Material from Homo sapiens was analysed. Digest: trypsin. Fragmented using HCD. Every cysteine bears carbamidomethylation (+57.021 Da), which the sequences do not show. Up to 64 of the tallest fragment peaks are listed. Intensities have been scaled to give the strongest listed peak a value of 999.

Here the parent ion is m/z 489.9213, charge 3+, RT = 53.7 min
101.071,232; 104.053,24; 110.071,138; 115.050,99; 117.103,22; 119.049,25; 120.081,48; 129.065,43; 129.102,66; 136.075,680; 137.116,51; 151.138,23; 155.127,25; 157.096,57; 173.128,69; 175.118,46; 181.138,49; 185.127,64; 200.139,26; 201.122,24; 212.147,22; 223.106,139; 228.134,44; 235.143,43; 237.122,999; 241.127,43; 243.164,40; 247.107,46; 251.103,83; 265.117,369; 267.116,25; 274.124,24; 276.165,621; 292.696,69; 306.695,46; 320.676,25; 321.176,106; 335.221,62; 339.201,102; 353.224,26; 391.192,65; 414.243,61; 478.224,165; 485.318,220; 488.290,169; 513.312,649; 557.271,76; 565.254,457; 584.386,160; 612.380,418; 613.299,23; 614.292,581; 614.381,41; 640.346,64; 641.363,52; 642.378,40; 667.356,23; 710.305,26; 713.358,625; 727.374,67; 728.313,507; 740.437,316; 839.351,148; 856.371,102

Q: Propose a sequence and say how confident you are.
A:
  TRVGVVQYSSDTR: 0.99

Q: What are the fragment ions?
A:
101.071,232 [Imm-Q]; 104.053,24 [n/a]; 110.071,138 [n/a]; 115.050,99 [n/a]; 117.103,22 [n/a]; 119.049,25 [n/a]; 120.081,48 [n/a]; 129.065,43 [n/a]; 129.102,66 [internal VG-CO]; 136.075,680 [Imm-Y]; 137.116,51 [n/a]; 151.138,23 [n/a]; 155.127,25 [n/a]; 157.096,57 [internal VG]; 173.128,69 [n/a]; 175.118,46 [y(1)+]; 181.138,49 [n/a]; 185.127,64 [n/a]; 200.139,26 [internal VQ-CO]; 201.122,24 [n/a]; 212.147,22 [n/a]; 223.106,139 [internal YS-CO]; 228.134,44 [internal VQ]; 235.143,43 [n/a]; 237.122,999 [n/a]; 241.127,43 [b(2)-NH3+]; 243.164,40 [n/a]; 247.107,46 [n/a]; 251.103,83 [internal YS]; 265.117,369 [n/a]; 267.116,25 [n/a]; 274.124,24 [y(5)-H2O++]; 276.165,621 [y(2)+]; 292.696,69 [n/a]; 306.695,46 [b(6)++]; 320.676,25 [n/a]; 321.176,106 [n/a]; 335.221,62 [n/a]; 339.201,102 [n/a]; 353.224,26 [n/a]; 391.192,65 [y(3)+]; 414.243,61 [b(4)+]; 478.224,165 [y(4)+]; 485.318,220 [a(5)+]; 488.290,169 [n/a]; 513.312,649 [b(5)+]; 557.271,76 [n/a]; 565.254,457 [y(5)+]; 584.386,160 [a(6)+]; 612.380,418 [b(6)+]; 613.299,23 [n/a]; 614.292,581 [n/a]; 614.381,41 [n/a]; 640.346,64 [n/a]; 641.363,52 [n/a]; 642.378,40 [n/a]; 667.356,23 [n/a]; 710.305,26 [y(6)-H2O+]; 713.358,625 [n/a]; 727.374,67 [n/a]; 728.313,507 [y(6)+]; 740.437,316 [b(7)+]; 839.351,148 [y(7)-NH3+]; 856.371,102 [y(7)+]

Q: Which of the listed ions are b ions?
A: b4, b5, b6 and b7.